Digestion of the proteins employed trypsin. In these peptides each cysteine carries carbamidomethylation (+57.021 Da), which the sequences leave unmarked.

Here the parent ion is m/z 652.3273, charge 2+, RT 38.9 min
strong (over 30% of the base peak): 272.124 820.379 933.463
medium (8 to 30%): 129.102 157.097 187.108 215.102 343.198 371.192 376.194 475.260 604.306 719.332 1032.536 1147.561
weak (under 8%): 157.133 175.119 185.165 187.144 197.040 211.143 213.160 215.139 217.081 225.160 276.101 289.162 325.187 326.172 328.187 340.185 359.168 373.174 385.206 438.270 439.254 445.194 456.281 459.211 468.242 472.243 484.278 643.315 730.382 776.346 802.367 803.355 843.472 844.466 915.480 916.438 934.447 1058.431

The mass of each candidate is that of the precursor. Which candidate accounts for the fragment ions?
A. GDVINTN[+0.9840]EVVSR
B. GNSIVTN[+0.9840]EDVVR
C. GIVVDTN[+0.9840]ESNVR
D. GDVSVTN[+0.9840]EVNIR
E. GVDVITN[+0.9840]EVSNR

E = GVDVITN[+0.9840]EVSNR. Matches (b and y ions) = 4 for A, 1 for B, 7 for C, 4 for D and 14 for E.

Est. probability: 99%
Fragment annotation:
a2: 129.102
b2: 157.097
y1: 175.119
internal-VI-CO: 185.165
internal-VS: 187.108
internal-IT-CO: 187.144
internal-VI: 213.160
internal-VD: 215.102
internal-IT: 215.139
internal-TN[+0.9840]: 217.081
b3: 272.124
y2: 289.162
internal-DVI: 328.187
a4: 343.198
y3-NH3: 359.168
b4: 371.192
y3: 376.194
internal-TN[+0.9840]EV: 445.194
a5: 456.281
internal-ITN[+0.9840]E: 459.211
y4: 475.260
b5: 484.278
y5: 604.306
y6: 719.332
y7-H2O: 802.367
y7-NH3: 803.355
y7: 820.379
y8-NH3: 916.438
y8: 933.463
y9: 1032.536
y10: 1147.561